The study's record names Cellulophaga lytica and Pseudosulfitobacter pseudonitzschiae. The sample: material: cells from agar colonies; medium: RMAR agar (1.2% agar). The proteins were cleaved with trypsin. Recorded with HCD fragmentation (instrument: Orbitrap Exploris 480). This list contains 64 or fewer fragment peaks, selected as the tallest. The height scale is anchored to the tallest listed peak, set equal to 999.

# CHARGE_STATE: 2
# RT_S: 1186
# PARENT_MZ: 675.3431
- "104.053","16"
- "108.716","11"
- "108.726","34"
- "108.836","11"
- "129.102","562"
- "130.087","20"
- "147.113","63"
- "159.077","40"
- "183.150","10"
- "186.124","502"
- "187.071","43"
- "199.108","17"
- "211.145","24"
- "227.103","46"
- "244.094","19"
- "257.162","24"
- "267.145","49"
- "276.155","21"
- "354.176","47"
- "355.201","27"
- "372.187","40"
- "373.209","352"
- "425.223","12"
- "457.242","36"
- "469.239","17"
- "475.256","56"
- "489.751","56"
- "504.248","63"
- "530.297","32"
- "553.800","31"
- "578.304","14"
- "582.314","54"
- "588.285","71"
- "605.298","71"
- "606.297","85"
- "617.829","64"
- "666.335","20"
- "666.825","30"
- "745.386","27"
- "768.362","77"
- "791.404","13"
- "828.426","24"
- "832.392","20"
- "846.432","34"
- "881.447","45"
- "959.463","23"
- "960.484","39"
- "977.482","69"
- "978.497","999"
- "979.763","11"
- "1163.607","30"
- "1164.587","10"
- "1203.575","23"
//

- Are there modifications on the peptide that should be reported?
  Nope.

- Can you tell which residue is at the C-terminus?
  Lysine, symbol K.

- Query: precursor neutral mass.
  Evaluating 2 × (m/z − 1.00728) gives 1348.672 Da.

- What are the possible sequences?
  * DAGKPLYTMPEK 99%

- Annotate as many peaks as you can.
  104.053 -> imm M, 129.102 -> y1-H2O, 130.087 -> y1-NH3, 147.113 -> y1, 159.077 -> a2, 183.150 -> internal-PL-CO, 186.124 -> internal-GK, 187.071 -> b2, 199.108 -> internal-PE-CO, 211.145 -> internal-PL, 227.103 -> internal-PE, 244.094 -> b3, 257.162 -> internal-AGK, 276.155 -> y2, 354.176 -> b4-H2O, 355.201 -> y3-H2O, 372.187 -> b4, 373.209 -> y3, 469.239 -> b5, 475.256 -> internal-PLYT, 489.751 -> y8^2+, 504.248 -> y4, 553.800 -> y9^2+, 605.298 -> y5, 606.297 -> internal-PLYTM, 617.829 -> y11^2+, 666.335 -> precursor-H2O^2+, 666.825 -> precursor-NH3^2+, 745.386 -> b7, 768.362 -> y6, 828.426 -> b8-H2O, 846.432 -> b8, 881.447 -> y7, 959.463 -> b9-H2O, 960.484 -> y8-H2O, 977.482 -> b9, 978.497 -> y8, 1163.607 -> y10, 1203.575 -> b11